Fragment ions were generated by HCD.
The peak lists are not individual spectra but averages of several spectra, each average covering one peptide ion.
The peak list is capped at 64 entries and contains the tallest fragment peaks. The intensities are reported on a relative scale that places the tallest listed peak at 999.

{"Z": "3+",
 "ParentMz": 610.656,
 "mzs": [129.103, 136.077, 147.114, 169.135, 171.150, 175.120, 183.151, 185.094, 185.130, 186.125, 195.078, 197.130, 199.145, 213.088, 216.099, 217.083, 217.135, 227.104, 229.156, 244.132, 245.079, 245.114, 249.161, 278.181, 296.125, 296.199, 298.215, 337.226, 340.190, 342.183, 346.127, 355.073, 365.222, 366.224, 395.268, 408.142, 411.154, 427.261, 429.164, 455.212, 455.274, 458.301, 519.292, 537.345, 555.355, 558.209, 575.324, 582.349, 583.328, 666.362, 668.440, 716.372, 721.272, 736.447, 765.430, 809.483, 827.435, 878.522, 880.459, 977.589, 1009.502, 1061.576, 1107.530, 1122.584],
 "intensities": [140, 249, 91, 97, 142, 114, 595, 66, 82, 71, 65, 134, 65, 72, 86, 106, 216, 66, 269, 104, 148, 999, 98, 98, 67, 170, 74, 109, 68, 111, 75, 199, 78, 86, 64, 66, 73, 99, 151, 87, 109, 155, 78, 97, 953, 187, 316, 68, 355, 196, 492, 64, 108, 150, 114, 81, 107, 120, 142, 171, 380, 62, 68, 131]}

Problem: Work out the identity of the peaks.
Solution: y(1) = 147.114 | y(4) = 458.301 | y(5) = 555.355 | y(5)^2+ = 278.181 | y(6) = 668.440 | b(2) = 213.088 | b(4) = 429.164 | b(5) = 558.209 | b(6) = 721.272 | y(1)-H2O = 129.103 | y(5)-H2O = 537.345 | b(2)-H2O = 195.078 | b(3)-H2O = 296.125 | b(4)-H2O = 411.154 | a(2) = 185.094 | TDE internal = 346.127 | DEY internal = 408.142 | Y immonium = 136.077

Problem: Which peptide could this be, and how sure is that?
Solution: Q(-17.03)TTDEYINTILPPLTK
How sure: 99%

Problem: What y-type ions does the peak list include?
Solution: y1, y4, y5 and y6.

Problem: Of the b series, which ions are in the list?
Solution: b2, b4, b5 and b6.